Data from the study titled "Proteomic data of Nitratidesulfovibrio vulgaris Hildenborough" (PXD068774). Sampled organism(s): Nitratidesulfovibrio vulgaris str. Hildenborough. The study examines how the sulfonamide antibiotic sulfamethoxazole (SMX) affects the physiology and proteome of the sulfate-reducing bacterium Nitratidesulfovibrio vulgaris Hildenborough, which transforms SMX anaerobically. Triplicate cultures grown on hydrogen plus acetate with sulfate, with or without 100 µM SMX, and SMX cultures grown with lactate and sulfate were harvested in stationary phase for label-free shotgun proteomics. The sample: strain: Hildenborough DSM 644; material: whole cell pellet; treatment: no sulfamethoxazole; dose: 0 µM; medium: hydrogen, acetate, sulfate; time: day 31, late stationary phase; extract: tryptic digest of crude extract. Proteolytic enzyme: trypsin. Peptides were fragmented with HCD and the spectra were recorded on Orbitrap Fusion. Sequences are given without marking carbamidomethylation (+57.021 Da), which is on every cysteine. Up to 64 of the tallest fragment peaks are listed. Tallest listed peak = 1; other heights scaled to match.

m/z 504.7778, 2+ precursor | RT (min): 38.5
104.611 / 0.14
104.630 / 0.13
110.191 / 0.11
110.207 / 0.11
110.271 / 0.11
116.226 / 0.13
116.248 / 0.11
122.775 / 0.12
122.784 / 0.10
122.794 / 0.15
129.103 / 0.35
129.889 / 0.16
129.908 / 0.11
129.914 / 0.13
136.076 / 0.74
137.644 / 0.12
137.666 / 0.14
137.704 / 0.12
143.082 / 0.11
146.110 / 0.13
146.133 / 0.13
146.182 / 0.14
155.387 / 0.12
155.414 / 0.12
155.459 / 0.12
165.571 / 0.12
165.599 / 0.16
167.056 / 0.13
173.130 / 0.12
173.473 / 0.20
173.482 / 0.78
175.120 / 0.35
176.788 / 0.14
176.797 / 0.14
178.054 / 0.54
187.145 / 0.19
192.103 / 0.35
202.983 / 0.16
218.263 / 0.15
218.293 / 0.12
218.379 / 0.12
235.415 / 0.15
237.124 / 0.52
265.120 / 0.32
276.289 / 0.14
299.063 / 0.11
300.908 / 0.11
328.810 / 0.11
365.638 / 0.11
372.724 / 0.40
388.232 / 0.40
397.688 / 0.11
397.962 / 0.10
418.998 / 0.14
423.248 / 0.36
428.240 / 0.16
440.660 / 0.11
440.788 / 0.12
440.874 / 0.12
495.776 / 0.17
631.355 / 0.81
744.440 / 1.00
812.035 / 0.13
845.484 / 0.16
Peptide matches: {"YTLKDNVR": "99%"}
Monoisotopic mass: 1007.5400 Da
Precursor mass error: +1.0 ppm
Backbone bonds with an ion: 5 of 7
From protein: Hemolysin-type calcium-binding repeat protein (DVU_1012, Q72DB7)
Position in protein: 951-958
Measured neutral mass: 1007.541 Da
Identified fragments:
mz,ion
136.076,Imm-Y
175.120,y1
237.124,a2
265.120,b2
372.724,y6++
388.232,y3
423.248,y7++
495.776,precursor-H2O++
631.355,y5
744.440,y6
845.484,y7